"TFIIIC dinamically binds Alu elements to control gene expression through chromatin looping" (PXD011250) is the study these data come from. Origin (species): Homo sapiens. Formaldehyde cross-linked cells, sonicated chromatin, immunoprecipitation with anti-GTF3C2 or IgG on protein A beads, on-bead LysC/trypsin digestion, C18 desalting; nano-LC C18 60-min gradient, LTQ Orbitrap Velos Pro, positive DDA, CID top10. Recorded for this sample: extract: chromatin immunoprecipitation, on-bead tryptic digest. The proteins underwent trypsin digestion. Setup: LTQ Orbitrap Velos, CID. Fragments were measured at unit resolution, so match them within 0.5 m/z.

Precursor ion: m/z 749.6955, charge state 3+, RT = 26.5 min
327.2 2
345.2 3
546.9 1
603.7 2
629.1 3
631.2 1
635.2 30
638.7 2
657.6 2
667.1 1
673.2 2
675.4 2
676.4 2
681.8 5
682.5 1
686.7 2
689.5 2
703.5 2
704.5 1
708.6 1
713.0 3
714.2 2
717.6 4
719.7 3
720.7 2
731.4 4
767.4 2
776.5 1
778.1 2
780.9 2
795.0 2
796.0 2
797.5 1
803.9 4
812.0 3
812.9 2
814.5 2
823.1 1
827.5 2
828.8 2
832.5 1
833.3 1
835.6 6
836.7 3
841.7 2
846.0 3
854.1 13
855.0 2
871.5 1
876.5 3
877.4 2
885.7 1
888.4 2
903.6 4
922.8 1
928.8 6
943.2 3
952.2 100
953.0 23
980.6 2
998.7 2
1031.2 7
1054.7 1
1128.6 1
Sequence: QNTESPRASAESSPGRGSSVSR
Posterior probability: 90%
PTMs: none
Molecular formula: C87H147N33O37
Calculated monoisotopic mass: 2246.0636 Da
From protein: Rho GTPase-activating protein 39 (ARHGAP39, Q9C0H5)
Measured neutral mass: 2246.065 Da
Peak assignments: b3-NH3 = 327.2; y19+++ = 635.2; y7-NH3 = 731.4; y17-H2O++ = 835.6; y19++ = 952.2